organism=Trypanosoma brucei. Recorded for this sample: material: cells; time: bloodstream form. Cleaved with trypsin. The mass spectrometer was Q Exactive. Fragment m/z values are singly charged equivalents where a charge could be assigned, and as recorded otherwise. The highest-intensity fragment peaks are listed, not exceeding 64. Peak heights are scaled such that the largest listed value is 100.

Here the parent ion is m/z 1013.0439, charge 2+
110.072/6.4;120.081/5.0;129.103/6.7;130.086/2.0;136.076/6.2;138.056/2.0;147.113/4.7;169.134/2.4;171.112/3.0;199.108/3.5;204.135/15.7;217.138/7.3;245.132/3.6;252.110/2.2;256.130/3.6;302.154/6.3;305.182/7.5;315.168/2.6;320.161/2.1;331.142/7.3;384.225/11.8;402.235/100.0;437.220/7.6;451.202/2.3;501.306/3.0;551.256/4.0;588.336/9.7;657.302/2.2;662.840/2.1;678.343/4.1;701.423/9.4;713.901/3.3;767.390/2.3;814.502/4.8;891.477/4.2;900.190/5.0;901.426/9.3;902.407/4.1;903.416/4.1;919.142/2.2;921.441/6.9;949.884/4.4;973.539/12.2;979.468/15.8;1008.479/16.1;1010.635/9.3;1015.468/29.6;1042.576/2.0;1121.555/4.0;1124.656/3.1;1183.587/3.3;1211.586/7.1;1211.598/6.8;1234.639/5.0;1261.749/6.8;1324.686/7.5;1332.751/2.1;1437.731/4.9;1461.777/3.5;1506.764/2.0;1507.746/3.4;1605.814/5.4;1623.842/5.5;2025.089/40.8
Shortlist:
1) IMGYVEAHNPVILSVPTGK (99%)
Elemental formula: C92H149N23O26S
Monoisotopic mass: 2024.0765 Da
Bonds covered: 14 of 18
Precursor neutral mass: 2024.073 Da
Order not shown by the fragments: I1-M2, Y4-E6, P10-V11
Annotated peaks:
ion	m/z
y_4+	402.235
parent+	2025.089
b_9+	1015.468
y_2+	204.135
y_4-H2O+	384.225
y_6+	588.336
y_7+	701.423
y_10+	1010.635
b_8+	901.426
b_12+	1324.686
y_3+	305.182
a_2+	217.138
b_11+	1211.586
y_12+	1261.749
y_1-H2O+	129.103
immonium H	110.072
b_3+	302.154
immonium Y	136.076
b_15+	1623.842
b_13+	1437.731
y_8+	814.502
y_1+	147.113
int. PTG	256.130
b_2+	245.132
int. PT	199.108
b_14-NH3+	1507.746
a_11+	1183.587
y_11+	1124.656
int. PT-CO	171.112
y_5+	501.306
int. MGYV	451.202
int. HN	252.110
b_12++	662.840
y_13+	1332.751
int. GYV	320.161
b_14-H2O+	1506.764
y_1-NH3+	130.086